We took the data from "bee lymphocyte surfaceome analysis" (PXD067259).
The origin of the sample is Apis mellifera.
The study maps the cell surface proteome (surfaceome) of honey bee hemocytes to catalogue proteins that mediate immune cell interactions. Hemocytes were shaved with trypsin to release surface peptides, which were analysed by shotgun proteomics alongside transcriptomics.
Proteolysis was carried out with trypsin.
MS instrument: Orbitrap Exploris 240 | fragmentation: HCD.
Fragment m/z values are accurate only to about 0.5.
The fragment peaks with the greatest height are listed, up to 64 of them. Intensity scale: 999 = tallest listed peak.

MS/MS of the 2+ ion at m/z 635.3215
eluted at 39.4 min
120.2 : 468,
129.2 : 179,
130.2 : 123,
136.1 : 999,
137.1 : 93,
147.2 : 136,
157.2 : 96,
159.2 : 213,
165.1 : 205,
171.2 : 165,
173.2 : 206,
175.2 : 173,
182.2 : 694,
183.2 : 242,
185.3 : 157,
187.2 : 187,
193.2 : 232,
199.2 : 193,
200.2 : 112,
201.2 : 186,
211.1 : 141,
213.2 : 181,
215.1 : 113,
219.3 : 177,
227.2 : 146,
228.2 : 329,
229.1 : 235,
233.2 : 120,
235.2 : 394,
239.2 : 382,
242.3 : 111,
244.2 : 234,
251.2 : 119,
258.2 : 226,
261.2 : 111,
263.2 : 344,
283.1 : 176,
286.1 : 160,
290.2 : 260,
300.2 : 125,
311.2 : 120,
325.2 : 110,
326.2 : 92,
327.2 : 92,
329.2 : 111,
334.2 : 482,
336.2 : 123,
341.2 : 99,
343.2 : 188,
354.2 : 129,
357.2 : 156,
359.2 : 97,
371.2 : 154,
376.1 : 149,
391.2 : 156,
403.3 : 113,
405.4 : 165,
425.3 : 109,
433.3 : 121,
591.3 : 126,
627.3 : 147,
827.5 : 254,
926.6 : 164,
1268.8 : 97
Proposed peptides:
1. VYAVAGEIIDGY	confident
Modified residues: none; Chemical formula: C59H88N12O19; Precursor mass error: -0.3 ppm; Cleavages seen: 6 of 11; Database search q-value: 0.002; Source protein: Complement component 1 Q subcomponent-binding protein, mitochondrial (413762, A0A7M7R724); Protein positions: 208-219; Cleavage: one end was not made by the enzyme
Peaks accounted for: imm(Y) at 136.1 | y1 at 182.2 | b3 at 334.2 | a2 at 235.2 | y2 at 239.2 | b2 at 263.2 | a4 at 405.4 | y3 at 354.2 | y3-18 at 336.2 | b4 at 433.3